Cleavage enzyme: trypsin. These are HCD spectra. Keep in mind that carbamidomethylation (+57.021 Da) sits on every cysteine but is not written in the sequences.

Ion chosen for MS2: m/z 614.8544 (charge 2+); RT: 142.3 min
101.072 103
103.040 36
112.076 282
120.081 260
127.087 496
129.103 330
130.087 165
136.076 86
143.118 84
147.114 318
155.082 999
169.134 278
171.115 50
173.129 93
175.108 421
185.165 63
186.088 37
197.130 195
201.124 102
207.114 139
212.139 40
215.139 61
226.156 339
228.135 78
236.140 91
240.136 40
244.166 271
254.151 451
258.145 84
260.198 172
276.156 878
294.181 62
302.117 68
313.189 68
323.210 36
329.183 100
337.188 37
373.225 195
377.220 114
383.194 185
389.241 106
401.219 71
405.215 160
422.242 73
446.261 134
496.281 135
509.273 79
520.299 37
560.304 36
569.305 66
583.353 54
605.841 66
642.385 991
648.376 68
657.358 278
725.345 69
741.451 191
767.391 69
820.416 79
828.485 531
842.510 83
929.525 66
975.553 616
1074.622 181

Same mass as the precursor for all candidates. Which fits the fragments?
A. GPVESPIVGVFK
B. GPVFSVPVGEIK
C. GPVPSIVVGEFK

Selected: B, GPVFSVPVGEIK.

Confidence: 0.99
Peaks accounted for: 147.114 is y1+, 260.198 is y2+, 389.241 is y3+, 446.261 is y4+, 642.385 is y6+, 741.451 is y7+, 828.485 is y8+, 975.553 is y9+, 1074.622 is y10+, 155.082 is b2+, 254.151 is b3+, 401.219 is b4+, 129.103 is y1-H2O+, 130.087 is y1-NH3+, 236.140 is b3-H2O+, 569.305 is b6-H2O+, 127.087 is a2+, 226.156 is a3+, 373.225 is a4+, 605.841 is parent-H2O++, 169.134 is internal PV-CO, 197.130 is internal PV, 383.194 is internal PVGE, 496.281 is internal PVGEI, 120.081 is imm. F